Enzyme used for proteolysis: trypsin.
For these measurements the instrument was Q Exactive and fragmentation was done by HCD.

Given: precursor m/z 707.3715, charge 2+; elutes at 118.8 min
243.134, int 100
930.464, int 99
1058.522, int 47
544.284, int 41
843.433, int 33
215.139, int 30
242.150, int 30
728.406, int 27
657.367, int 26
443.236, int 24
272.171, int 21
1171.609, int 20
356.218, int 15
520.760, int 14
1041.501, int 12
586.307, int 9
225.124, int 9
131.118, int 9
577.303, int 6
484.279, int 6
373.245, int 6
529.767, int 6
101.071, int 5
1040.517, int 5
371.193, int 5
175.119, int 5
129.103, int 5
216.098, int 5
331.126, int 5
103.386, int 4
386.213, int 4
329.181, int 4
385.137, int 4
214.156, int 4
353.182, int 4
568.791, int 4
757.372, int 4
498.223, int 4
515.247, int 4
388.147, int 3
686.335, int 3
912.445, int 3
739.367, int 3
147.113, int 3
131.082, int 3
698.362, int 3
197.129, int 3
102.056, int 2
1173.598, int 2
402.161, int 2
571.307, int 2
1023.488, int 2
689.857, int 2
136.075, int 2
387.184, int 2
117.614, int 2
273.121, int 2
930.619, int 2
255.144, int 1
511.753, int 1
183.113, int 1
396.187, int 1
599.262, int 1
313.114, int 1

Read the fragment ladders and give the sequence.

A precursor at m/z 707.3715 with charge 2+ means a neutral mass of 1412.728 Da.

The y ladder begins at 19.018 (water plus a proton) and is read from the C-terminus:
y1 175.119: +156.101 = R
y2 272.171: +97.052 = P
y3 386.213: +114.042 = N
y4 443.236: +57.023 = G
y5 544.284: +101.048 = T
y6 657.367: +113.083 = L/I
y7 728.406: +71.039 = A
y8 843.433: +115.027 = D
y9 930.464: +87.031 = S
y10 1058.522: +128.058 = Q
y11 1171.609: +113.087 = L/I
Gap between the last y ion and the whole peptide (MH+): 242.13 = tentatively E + L/I, or K + N, order unknown

b ladder, starting at 1.007 for a proton, read from the N-terminus:
b2 243.134: +242.127 = tentatively E + L/I, or K + N, order unknown
b3 356.218: +113.084 = L/I
b4 484.279: +128.061 = Q
b5 571.307: +87.028 = S
b6 686.335: +115.028 = D
b7 757.372: +71.037 = A

These steps get as far as {242.127}LQSDALTGNPR, leaving the gaps open. Mass does not tell L from I, so L stands for either.

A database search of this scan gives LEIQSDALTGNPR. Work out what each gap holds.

Gap 242.127 -> LE (242.127)
Calculated mass 1412.726 Da; observed 1412.728 Da.

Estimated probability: 99%
Interpreted peaks:
m/z 101.071: Q immonium
m/z 102.056: E immonium
m/z 175.119: y1
m/z 214.156: internal IQ-CO
m/z 215.139: a2
m/z 216.098: internal QS
m/z 225.124: b2-H2O
m/z 242.150: internal IQ
m/z 243.134: b2
m/z 255.144: y2-NH3
m/z 272.171: y2
m/z 273.121: internal TGN
m/z 313.114: internal QSD-H2O
m/z 329.181: internal IQS
m/z 331.126: internal QSD
m/z 353.182: internal EIQ-H2O
m/z 356.218: b3
m/z 371.193: internal EIQ
m/z 386.213: y3
m/z 402.161: internal QSDA
m/z 443.236: y4
m/z 484.279: b4
m/z 520.760: y10-H2O++
m/z 529.767: y10++
m/z 544.284: y5
m/z 571.307: b5
m/z 577.303: y11-H2O++
m/z 586.307: y11++
m/z 657.367: y6
m/z 686.335: b6
m/z 698.362: prec-H2O++
m/z 728.406: y7
m/z 739.367: b7-H2O
m/z 757.372: b7
m/z 843.433: y8
m/z 912.445: y9-H2O
m/z 930.464: y9
m/z 1040.517: y10-H2O
m/z 1041.501: y10-NH3
m/z 1058.522: y10
m/z 1171.609: y11